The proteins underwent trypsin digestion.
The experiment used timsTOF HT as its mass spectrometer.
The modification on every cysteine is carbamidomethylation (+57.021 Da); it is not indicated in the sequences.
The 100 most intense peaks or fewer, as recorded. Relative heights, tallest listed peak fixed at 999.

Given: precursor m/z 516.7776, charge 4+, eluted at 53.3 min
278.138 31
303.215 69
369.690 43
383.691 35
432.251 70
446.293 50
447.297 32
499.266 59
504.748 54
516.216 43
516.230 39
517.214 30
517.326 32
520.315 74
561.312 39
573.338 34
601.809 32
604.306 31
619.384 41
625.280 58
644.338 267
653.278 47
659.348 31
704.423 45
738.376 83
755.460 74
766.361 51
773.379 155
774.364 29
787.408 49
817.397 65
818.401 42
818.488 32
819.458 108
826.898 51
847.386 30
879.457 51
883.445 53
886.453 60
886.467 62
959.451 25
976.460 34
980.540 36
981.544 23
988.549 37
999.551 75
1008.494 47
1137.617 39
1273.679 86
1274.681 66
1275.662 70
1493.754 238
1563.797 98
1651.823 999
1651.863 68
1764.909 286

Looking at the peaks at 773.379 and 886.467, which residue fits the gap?
Between the peaks lies a gap of 113.088, matching leucine or isoleucine (L/I), for which the residue mass is 113.084.

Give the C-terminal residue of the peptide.
Arginine (R).

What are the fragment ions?
* 303.215 = y2 +KR
* 644.338 = y5 +PDE
* 773.379 = y6 +E
* 886.467 = y7 +L
* 999.551 = y8 +L
* 1273.679 = y10 +HH
* 1493.754 = y12 +GY
* 1651.823 = y14 +SA
* 1764.909 = y15 +I
* 738.376 = y12-H2O++
* 1274.681 = y10 iso1

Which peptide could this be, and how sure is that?
SVIISAGYHHLLEPDEKR [99%]

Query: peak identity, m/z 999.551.
What appears at m/z 999.551 is y8, namely the last 8 residues (LLEPDEKR), charge 1+.

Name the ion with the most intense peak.
m/z 1651.823, ion y14, the last 14 residues (SAGYHHLLEPDEKR), charge 1+.